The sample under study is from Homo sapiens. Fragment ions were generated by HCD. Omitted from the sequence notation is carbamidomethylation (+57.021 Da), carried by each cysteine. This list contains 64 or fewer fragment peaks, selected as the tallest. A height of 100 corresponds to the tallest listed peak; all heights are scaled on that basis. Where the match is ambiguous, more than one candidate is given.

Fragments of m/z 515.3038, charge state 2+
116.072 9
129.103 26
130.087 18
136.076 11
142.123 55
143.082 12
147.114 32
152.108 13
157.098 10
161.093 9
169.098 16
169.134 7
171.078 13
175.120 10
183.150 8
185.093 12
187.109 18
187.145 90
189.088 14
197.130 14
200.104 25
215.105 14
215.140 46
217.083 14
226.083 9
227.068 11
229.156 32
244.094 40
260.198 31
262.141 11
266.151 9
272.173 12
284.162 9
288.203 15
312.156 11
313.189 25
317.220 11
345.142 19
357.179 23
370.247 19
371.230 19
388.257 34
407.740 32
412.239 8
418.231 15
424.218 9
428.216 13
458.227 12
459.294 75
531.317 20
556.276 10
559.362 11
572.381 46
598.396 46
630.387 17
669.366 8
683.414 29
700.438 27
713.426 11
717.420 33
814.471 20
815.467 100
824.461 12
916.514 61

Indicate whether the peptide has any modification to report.
Yes. Modification entry: acetylation on the N-terminus.

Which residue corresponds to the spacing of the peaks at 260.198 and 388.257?
Delta = 128.059; match: glutamine (Q) (residue mass 128.059).

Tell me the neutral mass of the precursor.
Mass (neutral) 1028.593 Da, computed as (m/z − 1.00728) × 2.

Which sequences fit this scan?
[Acetyl]-ATDKLAQLK
P(correct): 99%
Competing matches: none found

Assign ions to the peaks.
129.103 is y1-H2O, 130.087 is y1-NH3, 147.114 is y1, 187.109 is a2, 215.105 is b2, 260.198 is y2, 313.189 is LAQ internal, 370.247 is y3-H2O, 371.230 is y3-NH3, 388.257 is y3, 458.227 is b4, 459.294 is y4, 572.381 is y5